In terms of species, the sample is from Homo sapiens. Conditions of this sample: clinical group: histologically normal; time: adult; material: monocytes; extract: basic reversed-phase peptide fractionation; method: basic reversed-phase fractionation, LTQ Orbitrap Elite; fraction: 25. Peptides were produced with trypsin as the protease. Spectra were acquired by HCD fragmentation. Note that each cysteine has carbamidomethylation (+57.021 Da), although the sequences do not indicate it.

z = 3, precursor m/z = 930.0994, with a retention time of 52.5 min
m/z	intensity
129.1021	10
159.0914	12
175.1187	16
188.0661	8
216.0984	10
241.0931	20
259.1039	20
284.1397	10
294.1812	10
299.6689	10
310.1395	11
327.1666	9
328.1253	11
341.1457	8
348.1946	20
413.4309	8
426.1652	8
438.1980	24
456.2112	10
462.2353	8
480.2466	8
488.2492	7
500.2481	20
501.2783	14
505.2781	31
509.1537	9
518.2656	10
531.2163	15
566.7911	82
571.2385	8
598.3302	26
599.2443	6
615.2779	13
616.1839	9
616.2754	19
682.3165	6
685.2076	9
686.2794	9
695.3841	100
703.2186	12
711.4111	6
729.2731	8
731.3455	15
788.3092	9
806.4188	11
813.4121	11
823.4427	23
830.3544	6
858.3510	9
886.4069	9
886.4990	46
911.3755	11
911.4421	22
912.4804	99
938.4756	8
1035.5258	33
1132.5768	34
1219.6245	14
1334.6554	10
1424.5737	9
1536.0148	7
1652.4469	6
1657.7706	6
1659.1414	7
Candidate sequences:
#1 [+43.0058]-GSASQGPLTEPWAEDSPPDQPPPASAR (very high)
Molecular formula: C119H178N34O44
Error: +1.0 ppm
Protein: Sialic acid-binding Ig-like lectin 9 (SIGLEC9, Q9Y336)
Protein positions: 397-423
Species: Homo sapiens
Ions assigned: 175.1187: y(1), 501.2783: y(5), 598.3302: y(6), 299.6689: y(6)²⁺, 695.3841: y(7), 348.1946: y(7)²⁺, 823.4427: y(8), 938.4756: y(9), 1035.5258: y(10), 518.2656: y(10)²⁺, 1132.5768: y(11), 566.7911: y(11)²⁺, 188.0661: b(2), 259.1039: b(3), 531.2163: b(6), 806.4188: y(8)-NH3, 241.0931: b(3)-H2O, 328.1253: b(4)-H2O, 216.0984: internal-SQ, 284.1397: internal-PW, 310.1395: internal-PPD, 327.1666: internal-PASA, 341.1457: internal-PDQ, 438.1980: internal-PPDQ, 599.2443: internal-PWAED, 686.2794: internal-PWAEDS, 159.0914: immonium W